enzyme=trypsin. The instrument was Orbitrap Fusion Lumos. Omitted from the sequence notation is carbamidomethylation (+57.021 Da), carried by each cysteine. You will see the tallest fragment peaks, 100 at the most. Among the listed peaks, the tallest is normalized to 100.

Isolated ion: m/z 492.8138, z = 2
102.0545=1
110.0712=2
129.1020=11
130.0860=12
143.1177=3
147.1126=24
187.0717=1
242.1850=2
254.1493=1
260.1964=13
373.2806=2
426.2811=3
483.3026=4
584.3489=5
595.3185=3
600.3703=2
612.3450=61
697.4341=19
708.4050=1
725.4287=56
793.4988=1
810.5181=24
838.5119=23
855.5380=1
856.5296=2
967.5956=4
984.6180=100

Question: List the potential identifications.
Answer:
1) LGRGVELIK 0.95

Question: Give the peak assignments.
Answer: 984.6180 is precursor | 612.3450 is b6 | 725.4287 is b7 | 810.5181 is a8 | 147.1126 is y1 | 838.5119 is b8 | 697.4341 is a7 | 260.1964 is y2 | 130.0860 is y1-NH3 | 129.1020 is y1-H2O | 584.3489 is a6 | 483.3026 is b5 | 595.3185 is b6-NH3 | 143.1177 is a2 | 373.2806 is y3 | 242.1850 is y2-H2O | 708.4050 is b7-NH3 | 102.0545 is E immonium

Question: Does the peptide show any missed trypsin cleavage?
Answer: The count is 1, after R3.

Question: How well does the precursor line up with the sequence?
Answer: Calc. m/z 492.8137, error +0.3 ppm.

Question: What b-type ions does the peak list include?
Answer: b5, b6, b7 and b8.